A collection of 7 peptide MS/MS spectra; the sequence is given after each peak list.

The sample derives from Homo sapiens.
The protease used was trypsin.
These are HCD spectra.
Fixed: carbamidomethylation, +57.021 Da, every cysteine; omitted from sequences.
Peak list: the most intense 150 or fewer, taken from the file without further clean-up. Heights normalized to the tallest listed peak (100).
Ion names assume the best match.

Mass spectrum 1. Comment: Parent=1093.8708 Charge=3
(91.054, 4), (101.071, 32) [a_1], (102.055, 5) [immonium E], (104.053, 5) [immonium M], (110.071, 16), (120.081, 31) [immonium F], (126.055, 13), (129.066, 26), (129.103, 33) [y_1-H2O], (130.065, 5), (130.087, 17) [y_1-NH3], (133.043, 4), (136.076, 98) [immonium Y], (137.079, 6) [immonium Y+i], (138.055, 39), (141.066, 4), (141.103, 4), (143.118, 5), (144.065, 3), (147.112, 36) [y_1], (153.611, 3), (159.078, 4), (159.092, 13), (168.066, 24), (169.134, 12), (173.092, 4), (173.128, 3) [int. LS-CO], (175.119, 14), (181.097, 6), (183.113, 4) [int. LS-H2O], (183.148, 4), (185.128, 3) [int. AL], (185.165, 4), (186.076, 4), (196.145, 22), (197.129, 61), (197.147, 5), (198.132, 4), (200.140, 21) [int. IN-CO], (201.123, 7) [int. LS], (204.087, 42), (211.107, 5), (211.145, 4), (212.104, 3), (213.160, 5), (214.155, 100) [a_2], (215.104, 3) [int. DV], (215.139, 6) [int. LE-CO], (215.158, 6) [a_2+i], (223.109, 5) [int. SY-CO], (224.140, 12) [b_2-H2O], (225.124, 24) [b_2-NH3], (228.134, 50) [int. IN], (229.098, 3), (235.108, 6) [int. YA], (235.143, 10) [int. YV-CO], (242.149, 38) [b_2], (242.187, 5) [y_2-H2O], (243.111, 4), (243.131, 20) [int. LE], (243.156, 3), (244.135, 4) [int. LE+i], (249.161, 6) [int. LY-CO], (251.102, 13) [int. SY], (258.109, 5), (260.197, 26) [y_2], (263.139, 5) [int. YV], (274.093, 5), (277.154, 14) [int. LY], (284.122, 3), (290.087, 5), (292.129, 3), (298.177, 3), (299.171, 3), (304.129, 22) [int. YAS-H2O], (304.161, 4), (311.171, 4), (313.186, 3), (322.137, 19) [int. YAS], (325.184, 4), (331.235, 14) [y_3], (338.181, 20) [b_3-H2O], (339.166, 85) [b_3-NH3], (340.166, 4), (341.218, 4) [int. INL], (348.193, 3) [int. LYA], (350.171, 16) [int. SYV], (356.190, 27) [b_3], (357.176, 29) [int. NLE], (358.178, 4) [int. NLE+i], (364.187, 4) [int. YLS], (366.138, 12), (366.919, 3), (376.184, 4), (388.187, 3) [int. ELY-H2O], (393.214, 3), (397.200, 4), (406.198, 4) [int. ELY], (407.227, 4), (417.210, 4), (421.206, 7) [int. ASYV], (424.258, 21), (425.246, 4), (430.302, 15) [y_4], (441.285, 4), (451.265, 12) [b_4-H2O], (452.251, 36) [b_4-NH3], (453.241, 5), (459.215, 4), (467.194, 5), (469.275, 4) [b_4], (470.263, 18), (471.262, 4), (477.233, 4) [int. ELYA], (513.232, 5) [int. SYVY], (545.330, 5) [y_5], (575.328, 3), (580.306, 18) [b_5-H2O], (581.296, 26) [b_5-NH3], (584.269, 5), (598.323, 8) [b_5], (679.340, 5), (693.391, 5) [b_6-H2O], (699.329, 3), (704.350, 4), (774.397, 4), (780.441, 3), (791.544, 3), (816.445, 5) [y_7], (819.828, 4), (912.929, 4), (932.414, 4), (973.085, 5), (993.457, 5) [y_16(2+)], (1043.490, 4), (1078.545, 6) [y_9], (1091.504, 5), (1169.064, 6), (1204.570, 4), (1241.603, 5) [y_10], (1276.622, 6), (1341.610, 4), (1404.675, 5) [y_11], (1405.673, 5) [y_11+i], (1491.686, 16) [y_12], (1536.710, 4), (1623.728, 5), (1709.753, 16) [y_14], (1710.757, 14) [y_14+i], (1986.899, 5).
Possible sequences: {"QINLELYASYVYLSMSYYFDRDDVALK": "99%"}
Chemical formula: C152H223N33O46S | Bonds covered: 16 of 26

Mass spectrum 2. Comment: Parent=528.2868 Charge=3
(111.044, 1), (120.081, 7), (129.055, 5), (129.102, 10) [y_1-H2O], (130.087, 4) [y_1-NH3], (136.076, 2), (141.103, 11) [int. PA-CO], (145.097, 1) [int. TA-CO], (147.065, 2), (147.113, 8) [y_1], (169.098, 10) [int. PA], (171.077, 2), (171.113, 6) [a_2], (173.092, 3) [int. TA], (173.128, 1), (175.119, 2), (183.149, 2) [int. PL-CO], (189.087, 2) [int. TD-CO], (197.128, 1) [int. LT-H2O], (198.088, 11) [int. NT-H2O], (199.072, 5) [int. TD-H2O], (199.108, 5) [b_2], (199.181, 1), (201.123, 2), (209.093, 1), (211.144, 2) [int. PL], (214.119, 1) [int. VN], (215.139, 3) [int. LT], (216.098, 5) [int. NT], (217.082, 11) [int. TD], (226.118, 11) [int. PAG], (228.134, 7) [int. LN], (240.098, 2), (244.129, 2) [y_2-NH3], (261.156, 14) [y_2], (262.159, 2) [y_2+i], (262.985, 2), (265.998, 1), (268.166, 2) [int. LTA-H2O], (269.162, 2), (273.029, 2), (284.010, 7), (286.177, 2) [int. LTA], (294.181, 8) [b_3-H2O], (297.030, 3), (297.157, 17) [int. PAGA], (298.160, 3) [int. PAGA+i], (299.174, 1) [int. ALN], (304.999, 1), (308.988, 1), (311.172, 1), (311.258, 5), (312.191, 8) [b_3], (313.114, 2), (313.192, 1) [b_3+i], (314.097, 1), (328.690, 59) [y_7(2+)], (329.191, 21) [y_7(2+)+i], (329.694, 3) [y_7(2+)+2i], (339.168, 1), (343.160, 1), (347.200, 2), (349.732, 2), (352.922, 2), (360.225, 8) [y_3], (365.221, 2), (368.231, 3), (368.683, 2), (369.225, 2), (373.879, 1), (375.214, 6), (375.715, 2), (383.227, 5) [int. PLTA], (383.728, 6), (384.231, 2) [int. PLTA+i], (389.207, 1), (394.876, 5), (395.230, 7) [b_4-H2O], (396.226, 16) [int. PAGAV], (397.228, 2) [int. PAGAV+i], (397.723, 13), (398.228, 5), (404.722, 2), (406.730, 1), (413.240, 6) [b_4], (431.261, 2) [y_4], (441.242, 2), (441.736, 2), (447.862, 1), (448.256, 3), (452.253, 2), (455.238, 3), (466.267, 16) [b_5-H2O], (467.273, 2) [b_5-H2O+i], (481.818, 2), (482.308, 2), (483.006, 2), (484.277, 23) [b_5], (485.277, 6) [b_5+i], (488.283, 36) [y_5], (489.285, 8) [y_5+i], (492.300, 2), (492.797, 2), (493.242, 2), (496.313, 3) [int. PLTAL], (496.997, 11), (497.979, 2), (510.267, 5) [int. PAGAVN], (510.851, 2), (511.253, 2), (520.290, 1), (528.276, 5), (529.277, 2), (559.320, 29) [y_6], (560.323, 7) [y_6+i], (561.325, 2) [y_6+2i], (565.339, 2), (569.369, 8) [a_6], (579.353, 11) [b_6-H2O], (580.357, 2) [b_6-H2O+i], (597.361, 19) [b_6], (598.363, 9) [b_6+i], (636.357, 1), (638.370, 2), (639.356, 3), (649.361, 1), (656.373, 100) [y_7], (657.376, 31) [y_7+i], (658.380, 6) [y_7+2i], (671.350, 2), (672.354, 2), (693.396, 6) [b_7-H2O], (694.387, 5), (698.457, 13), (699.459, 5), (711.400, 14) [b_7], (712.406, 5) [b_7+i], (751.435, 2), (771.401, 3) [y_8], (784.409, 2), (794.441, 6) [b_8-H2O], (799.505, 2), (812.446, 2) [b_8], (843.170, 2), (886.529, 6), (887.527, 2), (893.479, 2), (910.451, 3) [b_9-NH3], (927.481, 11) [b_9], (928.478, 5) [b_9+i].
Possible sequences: {"TPLTALNTDPAGAVNK": "99%"}
Chemical formula: C68H115N19O24 | Bonds covered: 14 of 15

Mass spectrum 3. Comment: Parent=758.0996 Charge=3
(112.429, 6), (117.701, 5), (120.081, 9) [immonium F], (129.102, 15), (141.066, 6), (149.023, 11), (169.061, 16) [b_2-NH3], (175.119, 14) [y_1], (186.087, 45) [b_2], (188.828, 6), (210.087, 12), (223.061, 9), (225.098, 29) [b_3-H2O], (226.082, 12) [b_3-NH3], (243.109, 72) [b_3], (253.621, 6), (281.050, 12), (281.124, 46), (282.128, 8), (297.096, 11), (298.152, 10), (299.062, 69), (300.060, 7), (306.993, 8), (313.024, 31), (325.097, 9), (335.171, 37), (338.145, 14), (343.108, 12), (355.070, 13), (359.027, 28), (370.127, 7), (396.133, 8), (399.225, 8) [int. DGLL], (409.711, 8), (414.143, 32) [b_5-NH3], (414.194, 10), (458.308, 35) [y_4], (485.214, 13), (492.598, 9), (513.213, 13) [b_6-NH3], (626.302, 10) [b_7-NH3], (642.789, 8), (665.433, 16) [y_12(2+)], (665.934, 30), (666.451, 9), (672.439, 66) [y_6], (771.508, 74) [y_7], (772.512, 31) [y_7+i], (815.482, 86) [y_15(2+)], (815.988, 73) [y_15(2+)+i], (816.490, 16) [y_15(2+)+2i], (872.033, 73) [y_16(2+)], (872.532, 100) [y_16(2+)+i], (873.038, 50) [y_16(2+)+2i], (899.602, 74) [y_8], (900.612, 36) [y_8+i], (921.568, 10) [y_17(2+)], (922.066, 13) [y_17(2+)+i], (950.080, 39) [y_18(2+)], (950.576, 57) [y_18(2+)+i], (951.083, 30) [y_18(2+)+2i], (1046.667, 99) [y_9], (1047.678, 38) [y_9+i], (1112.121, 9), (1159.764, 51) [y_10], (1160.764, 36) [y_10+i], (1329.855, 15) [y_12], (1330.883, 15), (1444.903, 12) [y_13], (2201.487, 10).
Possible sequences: {"ANGMGVIGQDGLLFKVTLGLIR": "99%"}
Chemical formula: C102H174N28O28S | Bonds covered: 15 of 21

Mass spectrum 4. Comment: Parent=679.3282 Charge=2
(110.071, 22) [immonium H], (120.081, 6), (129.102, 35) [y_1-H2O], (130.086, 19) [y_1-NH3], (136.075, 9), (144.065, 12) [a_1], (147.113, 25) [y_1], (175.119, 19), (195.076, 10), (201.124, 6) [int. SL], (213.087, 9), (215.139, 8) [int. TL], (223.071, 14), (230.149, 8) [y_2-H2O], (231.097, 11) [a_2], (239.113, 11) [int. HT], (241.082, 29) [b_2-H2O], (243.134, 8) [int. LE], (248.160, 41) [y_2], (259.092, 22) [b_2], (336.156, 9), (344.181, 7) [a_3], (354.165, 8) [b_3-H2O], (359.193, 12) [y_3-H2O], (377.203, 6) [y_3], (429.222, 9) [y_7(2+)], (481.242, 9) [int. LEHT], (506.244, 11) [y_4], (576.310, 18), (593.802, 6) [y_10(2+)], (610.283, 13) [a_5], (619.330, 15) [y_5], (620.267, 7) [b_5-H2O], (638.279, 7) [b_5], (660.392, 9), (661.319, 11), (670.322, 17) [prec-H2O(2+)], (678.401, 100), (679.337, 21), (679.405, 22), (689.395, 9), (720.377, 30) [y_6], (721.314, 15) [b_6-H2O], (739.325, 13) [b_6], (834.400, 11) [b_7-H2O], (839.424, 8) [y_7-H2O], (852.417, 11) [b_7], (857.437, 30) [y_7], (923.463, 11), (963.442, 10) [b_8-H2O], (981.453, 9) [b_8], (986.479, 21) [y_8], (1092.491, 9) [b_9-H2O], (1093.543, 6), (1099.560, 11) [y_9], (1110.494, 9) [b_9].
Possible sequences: {"[+42.0106]-ESLEHTLEETK": "99%"}
Chemical formula: C57H92N14O24 | Bonds covered: 10 of 10

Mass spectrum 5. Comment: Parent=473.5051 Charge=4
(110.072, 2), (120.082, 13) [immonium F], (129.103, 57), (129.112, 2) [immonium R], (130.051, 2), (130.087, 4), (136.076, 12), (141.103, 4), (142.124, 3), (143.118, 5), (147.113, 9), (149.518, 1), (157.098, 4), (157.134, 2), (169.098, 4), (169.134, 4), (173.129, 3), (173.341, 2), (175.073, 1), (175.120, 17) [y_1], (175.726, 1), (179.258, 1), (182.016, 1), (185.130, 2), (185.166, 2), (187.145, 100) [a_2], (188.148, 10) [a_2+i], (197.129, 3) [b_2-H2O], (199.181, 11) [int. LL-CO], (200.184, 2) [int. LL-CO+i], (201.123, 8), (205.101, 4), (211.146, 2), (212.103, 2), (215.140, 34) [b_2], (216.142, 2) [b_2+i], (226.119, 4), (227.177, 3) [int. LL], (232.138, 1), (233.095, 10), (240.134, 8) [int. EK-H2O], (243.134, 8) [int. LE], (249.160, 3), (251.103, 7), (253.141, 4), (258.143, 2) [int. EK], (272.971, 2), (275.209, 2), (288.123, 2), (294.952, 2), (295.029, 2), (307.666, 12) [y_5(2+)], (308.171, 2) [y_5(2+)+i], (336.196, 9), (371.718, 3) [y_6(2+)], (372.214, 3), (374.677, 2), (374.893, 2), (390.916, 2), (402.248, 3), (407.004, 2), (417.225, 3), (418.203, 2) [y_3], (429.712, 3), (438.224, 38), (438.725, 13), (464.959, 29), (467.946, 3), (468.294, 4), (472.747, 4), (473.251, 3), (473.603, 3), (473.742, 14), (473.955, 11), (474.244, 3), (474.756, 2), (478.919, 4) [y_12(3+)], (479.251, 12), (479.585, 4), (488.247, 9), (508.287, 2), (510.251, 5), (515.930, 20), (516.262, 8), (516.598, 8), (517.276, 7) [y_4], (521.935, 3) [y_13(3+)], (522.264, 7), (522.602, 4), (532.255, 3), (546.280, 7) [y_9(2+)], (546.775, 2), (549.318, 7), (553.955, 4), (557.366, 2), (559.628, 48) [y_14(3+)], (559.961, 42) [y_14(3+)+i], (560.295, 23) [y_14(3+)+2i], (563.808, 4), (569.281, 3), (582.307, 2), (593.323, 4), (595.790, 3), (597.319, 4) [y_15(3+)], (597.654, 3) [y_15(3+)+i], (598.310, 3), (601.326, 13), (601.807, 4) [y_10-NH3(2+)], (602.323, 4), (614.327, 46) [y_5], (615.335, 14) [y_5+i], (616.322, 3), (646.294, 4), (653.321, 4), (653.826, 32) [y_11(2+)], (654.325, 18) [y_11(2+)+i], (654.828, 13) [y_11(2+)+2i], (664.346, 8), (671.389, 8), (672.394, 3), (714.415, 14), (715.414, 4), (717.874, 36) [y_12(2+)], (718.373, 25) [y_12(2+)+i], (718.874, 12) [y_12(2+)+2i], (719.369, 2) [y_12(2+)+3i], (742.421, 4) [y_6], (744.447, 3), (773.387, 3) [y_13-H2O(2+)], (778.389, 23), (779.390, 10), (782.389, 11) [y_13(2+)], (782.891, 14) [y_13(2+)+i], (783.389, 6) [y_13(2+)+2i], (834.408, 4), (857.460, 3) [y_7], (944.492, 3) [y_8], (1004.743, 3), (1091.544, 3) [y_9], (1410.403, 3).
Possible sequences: {"TLLEKSQFSDKPVQDR": "99%"}
Chemical formula: C82H135N23O28 | Bonds covered: 13 of 15

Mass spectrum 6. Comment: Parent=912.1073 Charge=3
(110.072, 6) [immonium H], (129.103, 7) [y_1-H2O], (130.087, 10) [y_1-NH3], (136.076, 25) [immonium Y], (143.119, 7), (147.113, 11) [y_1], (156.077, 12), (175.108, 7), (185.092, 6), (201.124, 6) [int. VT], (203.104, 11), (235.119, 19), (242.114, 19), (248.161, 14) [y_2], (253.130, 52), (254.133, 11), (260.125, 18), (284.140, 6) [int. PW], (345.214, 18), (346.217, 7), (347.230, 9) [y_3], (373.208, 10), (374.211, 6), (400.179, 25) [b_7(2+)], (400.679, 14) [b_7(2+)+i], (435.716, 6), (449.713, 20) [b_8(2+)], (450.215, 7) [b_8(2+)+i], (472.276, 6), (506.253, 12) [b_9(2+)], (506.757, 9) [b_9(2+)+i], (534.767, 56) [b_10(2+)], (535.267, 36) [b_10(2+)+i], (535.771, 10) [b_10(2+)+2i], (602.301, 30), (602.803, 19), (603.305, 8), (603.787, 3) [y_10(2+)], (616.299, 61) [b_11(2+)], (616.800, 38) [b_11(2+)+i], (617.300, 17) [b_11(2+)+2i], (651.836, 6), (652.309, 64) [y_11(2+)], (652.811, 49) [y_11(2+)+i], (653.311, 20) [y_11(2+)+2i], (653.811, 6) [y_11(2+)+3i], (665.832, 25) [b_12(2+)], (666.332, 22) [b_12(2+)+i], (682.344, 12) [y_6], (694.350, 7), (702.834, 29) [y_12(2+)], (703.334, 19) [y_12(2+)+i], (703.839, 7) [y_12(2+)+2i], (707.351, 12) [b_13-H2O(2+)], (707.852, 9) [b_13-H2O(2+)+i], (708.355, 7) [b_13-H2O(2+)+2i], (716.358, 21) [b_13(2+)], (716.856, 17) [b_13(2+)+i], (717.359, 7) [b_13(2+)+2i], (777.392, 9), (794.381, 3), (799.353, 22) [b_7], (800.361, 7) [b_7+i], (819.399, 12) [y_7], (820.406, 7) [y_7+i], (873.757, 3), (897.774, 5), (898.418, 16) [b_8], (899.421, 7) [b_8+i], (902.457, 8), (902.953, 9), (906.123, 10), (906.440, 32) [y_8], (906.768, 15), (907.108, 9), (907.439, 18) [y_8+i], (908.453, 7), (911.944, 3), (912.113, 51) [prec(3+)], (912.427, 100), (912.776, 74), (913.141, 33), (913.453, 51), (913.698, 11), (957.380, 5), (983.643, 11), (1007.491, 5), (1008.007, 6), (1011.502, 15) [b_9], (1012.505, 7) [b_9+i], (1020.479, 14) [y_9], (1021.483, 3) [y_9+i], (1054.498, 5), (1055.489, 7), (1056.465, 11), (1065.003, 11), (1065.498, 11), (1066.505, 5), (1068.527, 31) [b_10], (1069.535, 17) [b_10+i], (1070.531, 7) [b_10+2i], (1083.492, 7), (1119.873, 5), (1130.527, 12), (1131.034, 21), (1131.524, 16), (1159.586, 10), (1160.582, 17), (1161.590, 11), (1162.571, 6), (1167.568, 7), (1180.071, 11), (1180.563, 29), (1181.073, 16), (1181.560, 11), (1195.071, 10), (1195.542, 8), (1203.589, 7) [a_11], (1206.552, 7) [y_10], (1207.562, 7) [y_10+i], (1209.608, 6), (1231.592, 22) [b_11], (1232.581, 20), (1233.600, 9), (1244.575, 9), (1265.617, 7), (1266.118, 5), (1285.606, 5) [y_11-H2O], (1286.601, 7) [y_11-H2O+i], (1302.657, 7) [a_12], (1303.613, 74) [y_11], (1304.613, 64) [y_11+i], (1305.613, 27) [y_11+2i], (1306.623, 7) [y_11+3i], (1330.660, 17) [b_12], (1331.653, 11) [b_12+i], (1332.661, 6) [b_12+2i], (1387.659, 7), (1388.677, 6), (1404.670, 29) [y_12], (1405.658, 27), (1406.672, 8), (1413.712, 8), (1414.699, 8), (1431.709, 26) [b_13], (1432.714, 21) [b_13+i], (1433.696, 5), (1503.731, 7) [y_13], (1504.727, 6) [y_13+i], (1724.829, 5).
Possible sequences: {"DRHFAGDVLGYVTPWNSHGYDVTK": "99%"}
Chemical formula: C124H176N34O37 | Bonds covered: 15 of 23

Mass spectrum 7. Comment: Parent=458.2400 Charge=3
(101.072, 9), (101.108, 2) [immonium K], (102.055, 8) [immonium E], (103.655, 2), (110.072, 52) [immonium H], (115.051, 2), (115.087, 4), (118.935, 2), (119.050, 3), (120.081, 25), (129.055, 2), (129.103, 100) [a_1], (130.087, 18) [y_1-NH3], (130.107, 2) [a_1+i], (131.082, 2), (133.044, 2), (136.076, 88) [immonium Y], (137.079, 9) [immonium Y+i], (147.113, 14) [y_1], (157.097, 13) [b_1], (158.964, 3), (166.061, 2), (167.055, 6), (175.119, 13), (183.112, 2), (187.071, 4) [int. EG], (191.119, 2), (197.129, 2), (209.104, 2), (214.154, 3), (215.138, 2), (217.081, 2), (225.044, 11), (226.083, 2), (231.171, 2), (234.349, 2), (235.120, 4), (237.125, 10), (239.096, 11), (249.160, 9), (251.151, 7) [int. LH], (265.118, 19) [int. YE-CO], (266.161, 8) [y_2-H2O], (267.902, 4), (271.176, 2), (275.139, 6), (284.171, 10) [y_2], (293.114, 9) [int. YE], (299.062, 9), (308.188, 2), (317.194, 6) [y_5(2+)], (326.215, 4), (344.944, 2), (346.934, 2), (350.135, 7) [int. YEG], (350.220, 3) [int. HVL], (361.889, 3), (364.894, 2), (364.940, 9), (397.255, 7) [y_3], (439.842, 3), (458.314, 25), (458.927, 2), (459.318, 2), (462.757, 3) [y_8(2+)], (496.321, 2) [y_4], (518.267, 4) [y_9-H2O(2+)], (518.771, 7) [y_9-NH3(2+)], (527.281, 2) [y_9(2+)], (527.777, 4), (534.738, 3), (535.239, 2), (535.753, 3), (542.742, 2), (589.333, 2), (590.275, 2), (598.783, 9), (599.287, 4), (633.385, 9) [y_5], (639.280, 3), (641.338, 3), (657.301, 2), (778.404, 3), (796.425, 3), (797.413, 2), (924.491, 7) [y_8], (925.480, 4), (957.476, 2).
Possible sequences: {"[+43.0058]-IYEGAYHVLHK": "99%"}
Chemical formula: C64H93N17O17 | Bonds covered: 8 of 10